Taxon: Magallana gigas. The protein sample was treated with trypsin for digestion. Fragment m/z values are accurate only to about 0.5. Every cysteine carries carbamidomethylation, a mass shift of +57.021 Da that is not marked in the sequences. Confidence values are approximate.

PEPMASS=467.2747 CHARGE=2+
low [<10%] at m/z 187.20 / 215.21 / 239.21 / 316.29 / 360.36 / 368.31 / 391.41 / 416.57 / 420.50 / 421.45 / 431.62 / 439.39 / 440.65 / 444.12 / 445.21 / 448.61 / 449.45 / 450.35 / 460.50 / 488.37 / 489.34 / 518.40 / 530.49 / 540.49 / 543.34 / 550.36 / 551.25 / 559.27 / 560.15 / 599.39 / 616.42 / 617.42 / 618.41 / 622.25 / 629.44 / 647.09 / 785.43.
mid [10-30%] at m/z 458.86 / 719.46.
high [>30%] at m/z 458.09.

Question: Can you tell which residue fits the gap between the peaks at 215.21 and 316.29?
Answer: For a gap of 101.08, the match is threonine (T), with residue mass 101.05.

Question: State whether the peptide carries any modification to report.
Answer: No, none to report.

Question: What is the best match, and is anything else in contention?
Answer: TLTQVFPK
Confidence: 0.95

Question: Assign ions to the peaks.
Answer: a2 = 187.20, b2 = 215.21, b3 = 316.29, y3 = 391.41, parent-H2O 2+ = 458.09, b5 = 543.34, y6 = 719.46

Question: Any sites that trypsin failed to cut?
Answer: Count: 0.

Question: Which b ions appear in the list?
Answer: b2, b3 and b5.

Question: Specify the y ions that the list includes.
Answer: y3 and y6.